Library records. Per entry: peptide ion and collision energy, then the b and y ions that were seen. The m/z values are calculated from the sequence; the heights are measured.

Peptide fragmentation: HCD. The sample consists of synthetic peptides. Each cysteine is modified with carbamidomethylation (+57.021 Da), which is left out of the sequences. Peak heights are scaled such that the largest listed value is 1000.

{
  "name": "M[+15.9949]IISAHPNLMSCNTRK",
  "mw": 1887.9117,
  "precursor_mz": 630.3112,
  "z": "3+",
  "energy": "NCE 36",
  "productMz": [147.113, 261.127, 374.211, 404.262, 610.797, 678.335, 758.361, 765.367, 814.903, 896.408, 1009.492, 1123.535, 1220.587],
  "rel": [462, 334, 114, 79, 398, 111, 106, 381, 250, 256, 125, 111, 1000],
  "ann": ["y1+", "b2+", "b3+", "y3+", "y10++", "y5+", "y13++", "y6+", "y14++", "y7+", "y8+", "y9+", "y10+"]
}

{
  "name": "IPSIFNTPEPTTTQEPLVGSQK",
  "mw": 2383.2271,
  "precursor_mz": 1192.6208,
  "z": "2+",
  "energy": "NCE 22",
  "productMz": [147.113, 275.171, 362.203, 411.260, 419.225, 518.293, 558.329, 672.372, 728.430, 773.419, 857.473, 985.531, 987.494, 999.515, 1086.579, 1136.079, 1385.727, 1611.822, 1656.812, 1712.870, 1826.913],
  "rel": [53, 108, 130, 80, 738, 170, 219, 220, 670, 994, 175, 102, 178, 397, 177, 234, 453, 1000, 248, 101, 216],
  "ann": ["y1+", "y2+", "y3+", "b4+", "y4+", "y5+", "b5+", "b6+", "y7+", "b7+", "y8+", "y9+", "y18++", "b9+", "y10+", "y21++", "y13+", "y15+", "b15+", "y16+", "y17+"]
}

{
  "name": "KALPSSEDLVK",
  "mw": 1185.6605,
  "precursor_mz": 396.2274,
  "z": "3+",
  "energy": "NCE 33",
  "productMz": [147.113, 200.139, 246.181, 249.158, 313.223, 359.265, 410.276, 474.292, 497.308, 603.335, 690.367, 777.399],
  "rel": [1000, 104, 313, 50, 553, 161, 127, 225, 57, 161, 178, 92],
  "ann": ["y1+", "b2+", "y2+", "b5++", "b3+", "y3+", "b4+", "y4+", "b5+", "y5+", "y6+", "y7+"]
}

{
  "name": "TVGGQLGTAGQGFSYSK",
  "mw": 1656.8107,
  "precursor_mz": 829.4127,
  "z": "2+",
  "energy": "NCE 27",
  "productMz": [147.113, 201.123, 234.145, 258.145, 397.208, 443.225, 484.240, 556.309, 608.304, 688.330, 729.355, 873.410, 944.447, 1045.495, 1102.516, 1215.600, 1457.702],
  "rel": [193, 316, 165, 105, 141, 170, 208, 154, 91, 239, 131, 585, 234, 227, 1000, 438, 252],
  "ann": ["y1+", "b2+", "y2+", "b3+", "y3+", "b5+", "y4+", "b6+", "y12++", "y6+", "y15++", "y8+", "y9+", "y10+", "y11+", "y12+", "y15+"]
}

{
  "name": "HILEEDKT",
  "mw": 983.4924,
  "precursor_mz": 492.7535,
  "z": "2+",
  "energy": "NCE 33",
  "productMz": [120.066, 248.160, 251.150, 363.187, 364.234, 424.224, 433.224, 492.230, 493.277, 621.273, 622.320, 734.357, 737.346, 847.441, 865.441],
  "rel": [88, 166, 1000, 81, 176, 11, 18, 48, 201, 43, 109, 127, 194, 59, 9],
  "ann": ["y1+", "y2+", "b2+", "y3+", "b3+", "y7++", "b7++", "y4+", "b4+", "y5+", "b5+", "y6+", "b6+", "y7+", "b7+"]
}

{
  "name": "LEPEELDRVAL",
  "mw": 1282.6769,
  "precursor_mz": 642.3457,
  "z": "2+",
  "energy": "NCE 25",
  "productMz": [132.102, 203.139, 243.134, 302.207, 340.187, 458.309, 469.229, 491.746, 521.282, 541.280, 573.336, 576.798, 585.804, 598.272, 686.420, 711.356, 815.462, 944.505, 982.484, 1041.557, 1081.552, 1152.589, 1170.600],
  "rel": [6, 15, 90, 2, 1, 8, 6, 4, 1000, 10, 17, 18, 9, 4, 19, 4, 40, 18, 5, 167, 11, 6, 3],
  "ann": ["y1+", "y2+", "b2+", "y3+", "b3+", "y4+", "b4+", "b8++", "y9++", "b9++", "y5+", "b10++", "y10++", "b5+", "y6+", "b6+", "y7+", "y8+", "b8+", "y9+", "b9+", "b10+", "y10+"]
}

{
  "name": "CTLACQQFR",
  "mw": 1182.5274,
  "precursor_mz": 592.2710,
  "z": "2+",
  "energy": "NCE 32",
  "productMz": [175.119, 262.086, 322.187, 369.671, 375.170, 405.190, 446.207, 450.246, 461.732, 578.305, 738.335, 809.372, 922.456, 1023.504],
  "rel": [203, 411, 104, 63, 177, 29, 63, 132, 23, 193, 603, 1000, 786, 116],
  "ann": ["y1+", "b2+", "y2+", "y5++", "b3+", "y6++", "b4+", "y3+", "y7++", "y4+", "y5+", "y6+", "y7+", "y8+"]
}

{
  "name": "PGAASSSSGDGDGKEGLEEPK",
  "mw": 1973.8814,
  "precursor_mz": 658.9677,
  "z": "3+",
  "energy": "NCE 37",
  "productMz": [147.113, 155.081, 187.108, 226.119, 244.166, 297.156, 373.208, 384.188, 465.251, 471.220, 493.761, 502.251, 558.252, 579.786, 615.335, 637.299, 665.810, 672.356, 709.326, 752.842, 796.358, 801.399, 817.332, 929.494, 986.515, 989.381, 1101.542, 1158.564, 1174.497, 1273.591, 1330.612, 1417.644, 1504.676],
  "rel": [155, 278, 14, 251, 1000, 115, 34, 91, 22, 22, 47, 71, 20, 94, 36, 27, 65, 208, 98, 73, 136, 208, 19, 37, 109, 14, 39, 89, 32, 36, 56, 38, 27],
  "ann": ["y1+", "b2+", "y3++", "b3+", "y2+", "b4+", "y3+", "b5+", "y8++", "b6+", "y9++", "y4+", "b7+", "y11++", "y5+", "y12++", "y13++", "y6+", "y14++", "y15++", "y16++", "y7+", "b10+", "y8+", "y9+", "b12+", "y10+", "y11+", "b14+", "y12+", "y13+", "y14+", "y15+"]
}

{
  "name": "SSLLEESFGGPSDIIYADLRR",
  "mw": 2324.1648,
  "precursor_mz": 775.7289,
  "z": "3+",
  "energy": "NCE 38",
  "productMz": [175.071, 175.119, 222.656, 288.155, 331.220, 397.219, 401.239, 444.304, 453.761, 510.303, 530.282, 559.331, 630.368, 659.859, 688.370, 716.881, 790.415, 793.432, 833.931, 898.452, 906.516, 962.974, 1019.516, 1119.574],
  "rel": [229, 721, 42, 494, 39, 57, 112, 688, 89, 717, 48, 114, 72, 269, 419, 976, 528, 138, 1000, 615, 95, 665, 252, 47],
  "ann": ["b2+", "y1+", "y3++", "b3+", "y2+", "y6++", "b4+", "y3+", "y7++", "y8++", "b5+", "y4+", "y5+", "y11++", "y12++", "y13++", "y14++", "y6+", "y15++", "y16++", "y7+", "y17++", "y18++", "y20++"]
}

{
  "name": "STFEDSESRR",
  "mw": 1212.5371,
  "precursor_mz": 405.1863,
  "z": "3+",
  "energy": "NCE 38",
  "productMz": [175.119, 189.087, 209.630, 317.667, 375.180, 418.252, 439.702, 513.236, 563.760, 634.327, 749.354],
  "rel": [484, 254, 272, 1000, 445, 90, 560, 927, 83, 81, 42],
  "ann": ["y1+", "b2+", "y3++", "y5++", "y6++", "y3+", "y7++", "y8++", "y9++", "y5+", "y6+"]
}

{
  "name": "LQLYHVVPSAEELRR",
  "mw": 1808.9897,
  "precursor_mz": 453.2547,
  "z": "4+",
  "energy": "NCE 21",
  "productMz": [175.119, 222.656, 242.150, 287.177, 319.842, 328.182, 352.865, 355.234, 377.716, 387.217, 427.250, 430.733, 431.574, 475.777, 479.259, 485.928, 518.297, 519.293, 523.623, 528.793, 545.967, 566.309, 573.347, 578.328, 646.857, 655.356, 728.389, 754.425, 853.493],
  "rel": [8, 32, 168, 12, 55, 37, 7, 12, 91, 4, 53, 13, 176, 2, 689, 145, 9, 3, 1000, 167, 2, 402, 2, 139, 62, 35, 19, 38, 16],
  "ann": ["y1+", "y3++", "b2+", "y4++", "y8+++", "b5++", "y9+++", "b3+", "b6++", "y6++", "b7++", "y7++", "y11+++", "b8++", "y8++", "y12+++", "b4+", "b9++", "y13+++", "y9++", "b14+++", "y14+++", "y4+", "y10++", "y11++", "b5+", "y12++", "b6+", "b7+"]
}